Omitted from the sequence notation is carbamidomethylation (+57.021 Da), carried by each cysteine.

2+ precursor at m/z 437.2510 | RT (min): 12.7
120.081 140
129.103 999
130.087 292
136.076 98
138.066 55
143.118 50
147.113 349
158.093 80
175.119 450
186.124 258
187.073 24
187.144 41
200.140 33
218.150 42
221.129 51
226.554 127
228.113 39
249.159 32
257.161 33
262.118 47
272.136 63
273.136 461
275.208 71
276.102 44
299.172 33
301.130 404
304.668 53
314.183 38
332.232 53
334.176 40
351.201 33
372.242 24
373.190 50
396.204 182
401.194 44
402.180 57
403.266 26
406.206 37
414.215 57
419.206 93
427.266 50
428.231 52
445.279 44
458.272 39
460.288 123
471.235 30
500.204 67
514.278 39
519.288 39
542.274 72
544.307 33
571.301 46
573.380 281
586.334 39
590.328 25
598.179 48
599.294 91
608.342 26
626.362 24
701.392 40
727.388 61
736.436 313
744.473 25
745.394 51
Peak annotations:
- y1-H2O, 129.103
- y1-NH3, 130.087
- imm. Y, 136.076
- y1, 147.113
- internal-GK, 186.124
- internal-AGK, 257.161
- a2, 273.136
- y2, 275.208
- internal-LGAG, 299.172
- b2, 301.130
- internal-GAGK, 314.183
- y3, 332.232
- internal-YLG, 334.176
- b3-H2O, 396.204
- y4, 403.266
- b3, 414.215
- y5, 460.288
- b4, 471.235
- a5, 514.278
- b5, 542.274
- a6, 571.301
- b6, 599.294
- b7, 727.388
- y7, 736.436
Candidate: HYLGAGKK
Match confidence: secure, 99%
Chemical formula: C40H64N12O10 | Calculated mass: 872.4868 Da | Mass error: +0.7 ppm | Cleavages seen: 7 of 7 | Source protein: Fructose-1,6-bisphosphate aldolase, class II (Ferpe_0489, H9UAT4) | Residues: 285-292 | Neutral mass: 872.487 Da | Stretches of unproven order: none

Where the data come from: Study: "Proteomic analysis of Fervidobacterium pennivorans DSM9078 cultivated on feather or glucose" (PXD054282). Species of origin: Fervidobacterium pennivorans DSM 9078. Protease: trypsin. Spectra from Orbitrap Exploris 480.